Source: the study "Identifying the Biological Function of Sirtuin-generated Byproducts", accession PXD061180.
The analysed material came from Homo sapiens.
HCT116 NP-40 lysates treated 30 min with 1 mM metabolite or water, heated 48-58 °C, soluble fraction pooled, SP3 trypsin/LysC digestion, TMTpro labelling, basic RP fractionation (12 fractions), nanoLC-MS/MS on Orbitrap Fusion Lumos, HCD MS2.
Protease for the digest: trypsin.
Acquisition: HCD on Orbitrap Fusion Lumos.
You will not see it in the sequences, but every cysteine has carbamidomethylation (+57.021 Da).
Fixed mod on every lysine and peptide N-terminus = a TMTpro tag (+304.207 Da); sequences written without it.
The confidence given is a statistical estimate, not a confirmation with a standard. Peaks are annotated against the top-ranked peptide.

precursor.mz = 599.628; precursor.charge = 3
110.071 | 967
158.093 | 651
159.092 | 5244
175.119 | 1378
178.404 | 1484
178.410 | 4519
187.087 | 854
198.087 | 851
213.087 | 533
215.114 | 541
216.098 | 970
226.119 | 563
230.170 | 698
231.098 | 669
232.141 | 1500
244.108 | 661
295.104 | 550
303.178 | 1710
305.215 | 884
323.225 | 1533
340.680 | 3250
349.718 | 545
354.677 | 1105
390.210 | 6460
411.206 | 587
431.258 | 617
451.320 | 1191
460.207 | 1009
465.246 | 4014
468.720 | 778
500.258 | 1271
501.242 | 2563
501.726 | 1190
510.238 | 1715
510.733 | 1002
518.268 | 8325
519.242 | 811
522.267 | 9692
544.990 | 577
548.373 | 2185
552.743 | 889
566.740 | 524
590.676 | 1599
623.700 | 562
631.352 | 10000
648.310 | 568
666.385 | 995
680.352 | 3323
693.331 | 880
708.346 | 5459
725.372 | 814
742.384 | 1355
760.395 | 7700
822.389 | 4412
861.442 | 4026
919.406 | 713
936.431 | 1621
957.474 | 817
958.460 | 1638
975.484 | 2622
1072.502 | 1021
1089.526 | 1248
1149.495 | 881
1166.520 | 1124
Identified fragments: y1 175.119; y2 232.141; y3 303.178; y4 390.210; y5 518.268; y6 631.352; y7 760.395; y8 861.442; y9 975.484; y10 1089.526; b1 465.246; b2 522.267; b3 708.346; b4 822.389; b5 936.431; b7 1166.520; y1-NH3 158.093; y2-NH3 215.114; y5-H2O 500.258; y5-NH3 501.242; y7-H2O 742.384; y9-H2O 957.474; y9-NH3 958.460; y10-NH3 1072.502; b5-NH3 919.406; b7-NH3 1149.495; a3 680.352; internal-NT-H2O 198.087; internal-TE-H2O 213.087; internal-NT 216.098; internal-TE 231.098; internal-GW 244.108; W immonium 159.092; whole tag 305.215
Top candidate: CGWNNTEIQSAGR - 99%
Explained intensity: 74% | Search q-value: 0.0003 | From protein: Zinc finger protein ZPR1 (ZPR1, O75312) | Organism: Homo sapiens | Residues the ladder does not order: none